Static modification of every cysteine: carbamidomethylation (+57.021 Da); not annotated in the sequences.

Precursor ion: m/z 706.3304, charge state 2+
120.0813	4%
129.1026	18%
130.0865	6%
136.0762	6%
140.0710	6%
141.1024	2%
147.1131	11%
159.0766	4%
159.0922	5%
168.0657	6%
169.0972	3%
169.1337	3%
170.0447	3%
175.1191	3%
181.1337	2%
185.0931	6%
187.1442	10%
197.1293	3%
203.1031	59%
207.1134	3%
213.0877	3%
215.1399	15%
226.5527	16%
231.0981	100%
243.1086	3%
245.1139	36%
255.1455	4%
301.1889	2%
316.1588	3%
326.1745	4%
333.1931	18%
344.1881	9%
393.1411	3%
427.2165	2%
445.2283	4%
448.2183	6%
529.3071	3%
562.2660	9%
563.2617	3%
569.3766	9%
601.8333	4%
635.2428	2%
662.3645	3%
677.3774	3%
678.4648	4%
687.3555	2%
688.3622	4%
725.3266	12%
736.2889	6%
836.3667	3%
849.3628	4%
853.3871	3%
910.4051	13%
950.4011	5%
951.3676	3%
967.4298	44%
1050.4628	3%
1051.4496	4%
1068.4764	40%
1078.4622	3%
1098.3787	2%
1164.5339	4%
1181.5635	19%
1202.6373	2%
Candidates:
  TELTGGQYNDWK (firm)
Molecular formula: C62H90N16O22 | Theoretical neutral mass: 1410.6416 Da | Precursor mass error: +3.3 ppm | Residues whose order the peaks leave open: T1-E2
Peak labels:
y1-H2O 129.1026
y1-NH3 130.0865
imm Y 136.0762
y1 147.1131
internal TG 159.0766
imm W 159.0922
internal LT-CO 187.1442
internal LT-H2O 197.1293
a2 203.1031
b2-H2O 213.0877
internal LT 215.1399
b2 231.0981
internal GGQ 243.1086
b3-H2O 326.1745
y2 333.1931
internal YND 393.1411
b4-H2O 427.2165
b4 445.2283
y3 448.2183
y4 562.2660
y5 725.3266
y6-NH3 836.3667
y6 853.3871
y7 910.4051
y8-NH3 950.4011
y8 967.4298
y9-H2O 1050.4628
y9-NH3 1051.4496
y9 1068.4764
y10-NH3 1164.5339
y10 1181.5635

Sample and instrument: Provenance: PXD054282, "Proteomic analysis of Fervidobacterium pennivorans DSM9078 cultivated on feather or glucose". The sample comes from Fervidobacterium pennivorans DSM 9078. The sample: strain: DSM 9078; genome: CP003260. Digestion was done with trypsin. Tandem mass spectra were obtained on Orbitrap Exploris 480.